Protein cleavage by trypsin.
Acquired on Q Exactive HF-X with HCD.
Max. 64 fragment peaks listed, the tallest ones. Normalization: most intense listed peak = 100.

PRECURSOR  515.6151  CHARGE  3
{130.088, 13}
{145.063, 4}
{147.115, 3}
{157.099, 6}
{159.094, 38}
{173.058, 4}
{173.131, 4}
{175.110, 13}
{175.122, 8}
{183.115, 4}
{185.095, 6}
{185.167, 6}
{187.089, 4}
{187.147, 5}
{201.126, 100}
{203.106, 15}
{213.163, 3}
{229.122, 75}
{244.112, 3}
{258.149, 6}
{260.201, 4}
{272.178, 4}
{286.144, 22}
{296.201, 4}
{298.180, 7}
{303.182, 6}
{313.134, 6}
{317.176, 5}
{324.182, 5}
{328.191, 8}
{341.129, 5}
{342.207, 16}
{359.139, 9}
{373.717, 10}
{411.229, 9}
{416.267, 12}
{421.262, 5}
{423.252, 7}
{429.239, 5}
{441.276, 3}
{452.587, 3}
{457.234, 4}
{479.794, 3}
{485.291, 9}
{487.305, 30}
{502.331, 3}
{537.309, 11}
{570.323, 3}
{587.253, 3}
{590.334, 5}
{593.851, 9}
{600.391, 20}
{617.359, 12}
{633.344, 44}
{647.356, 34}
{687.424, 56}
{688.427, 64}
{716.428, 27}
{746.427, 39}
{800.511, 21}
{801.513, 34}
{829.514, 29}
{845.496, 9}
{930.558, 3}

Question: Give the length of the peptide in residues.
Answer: 14 residues.

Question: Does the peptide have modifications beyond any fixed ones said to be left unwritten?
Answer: Yes, record deamidation on N1.

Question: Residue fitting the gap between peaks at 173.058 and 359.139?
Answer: The spacing of 186.081 matches tryptophan (W), whose residue mass is 186.079.

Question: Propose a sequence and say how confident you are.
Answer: N[+0.9840]GWIDIVVGGETKR
Confidence: firm

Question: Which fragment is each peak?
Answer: y1+ at 175.122, y5+ at 590.334, y6+ at 647.356, y6++ at 324.182, y7+ at 746.427, y7++ at 373.717, y8+ at 845.496, y8++ at 423.252, y9++ at 479.794, y10++ at 537.309, y11++ at 593.851, b2+ at 173.058, b3+ at 359.139, b5+ at 587.253, b3-H2O+ at 341.129, a2+ at 145.063, DIV internal at 328.191, IDI internal at 342.207, IDIV internal at 441.276, imm(W) at 159.094

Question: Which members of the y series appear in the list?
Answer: y1, y5, y6, y7, y8, y9, y10 and y11.

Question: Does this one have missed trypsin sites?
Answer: Missed sites: 1, after K13.